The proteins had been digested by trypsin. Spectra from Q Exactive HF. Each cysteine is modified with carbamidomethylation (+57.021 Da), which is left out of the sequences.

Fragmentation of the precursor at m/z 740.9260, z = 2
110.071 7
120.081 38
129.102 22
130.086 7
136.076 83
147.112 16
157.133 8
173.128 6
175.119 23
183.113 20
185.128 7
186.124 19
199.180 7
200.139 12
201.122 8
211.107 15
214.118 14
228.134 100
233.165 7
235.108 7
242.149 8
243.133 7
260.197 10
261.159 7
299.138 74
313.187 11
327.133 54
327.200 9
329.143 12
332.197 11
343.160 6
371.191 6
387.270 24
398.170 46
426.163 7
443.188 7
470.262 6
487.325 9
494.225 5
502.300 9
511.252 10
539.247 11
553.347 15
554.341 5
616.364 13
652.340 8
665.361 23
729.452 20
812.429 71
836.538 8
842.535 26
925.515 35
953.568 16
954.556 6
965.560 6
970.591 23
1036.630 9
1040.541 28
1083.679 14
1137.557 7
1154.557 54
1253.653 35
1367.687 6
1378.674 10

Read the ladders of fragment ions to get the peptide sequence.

The precursor has m/z 740.9260 and charge 2+, which gives a neutral mass of 1479.837 Da.

The y series is read from the C-terminus and starts from water plus a proton (19.018):
y1 147.112: +128.094 = K
y2 260.197: +113.085 = L/I
y4 487.325: +227.128 = a gap consistent with A + R, or L/I + N, or Q + V
y5 616.364: +129.039 = E
y6 729.452: +113.088 = L/I
y7 842.535: +113.083 = L/I
y8 970.591: +128.056 = Q
y9 1083.679: +113.088 = L/I
Intact peptide (MH+) less the final y ion: 397.17 = a gap that this step does not resolve

The b series is read from the N-terminus and starts from a proton (1.007):
b2 327.133: +326.126 = a mass that would fit Y + Y
b3 398.170: +71.037 = A
b4 511.252: +113.082 = L/I

Result: <326.126>ALQLLE<227.128>LK, incomplete where a mass is shown. L is written for L/I.

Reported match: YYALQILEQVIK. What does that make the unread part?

Gap 326.126 -> YY (326.127)
Gap 227.128 -> QV (227.127)
Its calculated mass is 1479.834 Da, and the precursor gives 1479.837.

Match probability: 99%
Fragment ions: 129.102 is y1-H2O; 130.086 is y1-NH3; 136.076 is imm(Y); 147.112 is y1; 260.197 is y2; 299.138 is a2; 313.187 is ALQ internal; 327.133 is b2; 371.191 is LEQ internal; 398.170 is b3; 470.262 is LEQV internal; 487.325 is y4; 511.252 is b4; 616.364 is y5; 729.452 is y6; 842.535 is y7; 953.568 is y8-NH3; 970.591 is y8; 1083.679 is y9
Further peaks fit a co-eluting peptide: INVNDIFYDLVR, 2+, precursor 740.89. Ions: 175.119 is y1; 228.134 is b2; 327.200 is b3; 387.270 is y3; 502.300 is y4; 665.361 is y5; 812.429 is y6; 925.515 is y7; 1040.541 is y8; 1253.653 is y10; 1367.687 is y11